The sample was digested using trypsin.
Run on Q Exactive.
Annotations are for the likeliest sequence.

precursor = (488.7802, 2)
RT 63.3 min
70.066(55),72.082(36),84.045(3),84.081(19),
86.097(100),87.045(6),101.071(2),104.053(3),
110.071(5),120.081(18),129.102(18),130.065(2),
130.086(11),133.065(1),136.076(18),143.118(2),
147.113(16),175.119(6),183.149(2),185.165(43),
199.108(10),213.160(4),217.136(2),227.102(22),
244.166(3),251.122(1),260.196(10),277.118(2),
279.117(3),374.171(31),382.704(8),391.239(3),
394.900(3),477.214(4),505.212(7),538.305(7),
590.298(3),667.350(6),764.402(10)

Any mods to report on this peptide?
No, nothing to report.

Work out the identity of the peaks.
147.113 is y1; 260.196 is y2; 391.239 is y3; 538.305 is y4; 667.350 is y5; 764.402 is y6; 382.704 is y6(2+); 213.160 is b2; 129.102 is y1-H2O; 130.086 is y1-NH3; 185.165 is a2; 199.108 is PE-CO internal; 227.102 is PE internal; 251.122 is FM-CO internal; 277.118 is EF internal; 279.117 is FM internal; 374.171 is PEF internal; 505.212 is PEFM internal; 70.066 is imm. P; 72.082 is imm. V; 84.045 is imm. E-H2O; 84.081 is imm. K-NH3; 86.097 is imm. L/I; 104.053 is imm. M; 120.081 is imm. F

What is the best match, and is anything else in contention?
LVPEFMLK
Match confidence: almost certain

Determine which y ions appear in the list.
y1, y2, y3, y4, y5 and y6.

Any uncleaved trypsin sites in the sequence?
No missed sites.

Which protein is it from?
Probable isoprenylcysteine alpha-carbonyl methylesterase ICMEL1 (ICMEL1, Q8VYP9), residues 461 to 468; the same sequence is also encoded elsewhere (other genes: 1).

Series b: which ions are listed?
b2.